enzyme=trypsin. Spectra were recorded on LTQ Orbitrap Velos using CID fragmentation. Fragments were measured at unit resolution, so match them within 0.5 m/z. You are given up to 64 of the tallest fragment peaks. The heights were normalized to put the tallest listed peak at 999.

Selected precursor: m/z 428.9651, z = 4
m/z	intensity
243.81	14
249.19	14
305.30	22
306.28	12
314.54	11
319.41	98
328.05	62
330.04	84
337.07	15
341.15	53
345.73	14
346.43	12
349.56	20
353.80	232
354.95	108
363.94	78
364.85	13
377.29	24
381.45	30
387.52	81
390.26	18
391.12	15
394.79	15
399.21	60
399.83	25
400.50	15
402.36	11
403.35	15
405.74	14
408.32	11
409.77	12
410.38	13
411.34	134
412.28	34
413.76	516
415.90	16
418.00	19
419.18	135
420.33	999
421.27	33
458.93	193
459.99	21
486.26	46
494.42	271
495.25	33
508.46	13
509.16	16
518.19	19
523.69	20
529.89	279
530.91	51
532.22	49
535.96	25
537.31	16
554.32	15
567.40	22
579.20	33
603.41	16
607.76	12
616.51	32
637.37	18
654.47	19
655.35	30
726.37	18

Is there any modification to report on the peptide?
No, nothing to report.

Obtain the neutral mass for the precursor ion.
Taking the proton mass 1.00728 off the m/z and then multiplying by 4 gives 1711.831 Da.

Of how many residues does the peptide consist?
The peptide has 16 residues.

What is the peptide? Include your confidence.
DHISTTAAYVPHTSGR - high, 99%

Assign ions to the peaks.
319.41  y3
330.04  y9^3
353.80  y10^3
363.94  b7^2
377.29  y7^2
387.52  y11^3
399.21  b8^2
420.33  y4
421.27  y4+i
458.93  y8^2
494.42  y9^2
529.89  y10^2
655.35  b6

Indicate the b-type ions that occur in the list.
b6, b7 and b8.